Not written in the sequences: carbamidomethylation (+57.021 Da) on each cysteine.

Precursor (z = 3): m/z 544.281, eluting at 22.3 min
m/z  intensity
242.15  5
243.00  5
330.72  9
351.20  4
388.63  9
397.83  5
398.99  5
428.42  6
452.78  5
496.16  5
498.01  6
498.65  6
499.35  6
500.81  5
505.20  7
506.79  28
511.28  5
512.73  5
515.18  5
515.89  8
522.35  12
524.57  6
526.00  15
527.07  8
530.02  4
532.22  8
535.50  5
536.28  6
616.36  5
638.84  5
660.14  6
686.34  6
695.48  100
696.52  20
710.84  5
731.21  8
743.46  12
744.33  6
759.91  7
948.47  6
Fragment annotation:
330.72,y6 2+
388.63,y7 2+
452.78,y8 2+
695.48,y13 2+
506.79,y14 3+
242.15,b2
499.35,b5
Best hit: LKAEGLDEDGEKQAK
Certainty: probable, 90%
Formula: C68H115N19O27
Theoretical neutral mass: 1629.8210 Da
Matched intensity: 42%
Cleavages seen: 6 of 14
Precursor neutral mass: 1629.821 Da
Order not fixed by the main ion series: A3-G5, L6-D7, G10-K15

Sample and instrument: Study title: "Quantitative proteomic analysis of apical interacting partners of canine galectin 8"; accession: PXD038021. The sample was prepared from Canis lupus familiaris. Recorded for this sample: treatment: GST-galectin 8 pull-down; extract: apical biotinylation and two-step affinity purification. Proteins were cut into peptides with trypsin. Recorded with CID fragmentation (instrument: LTQ Orbitrap Elite). MS2 resolution: low (0.5 m/z tolerance).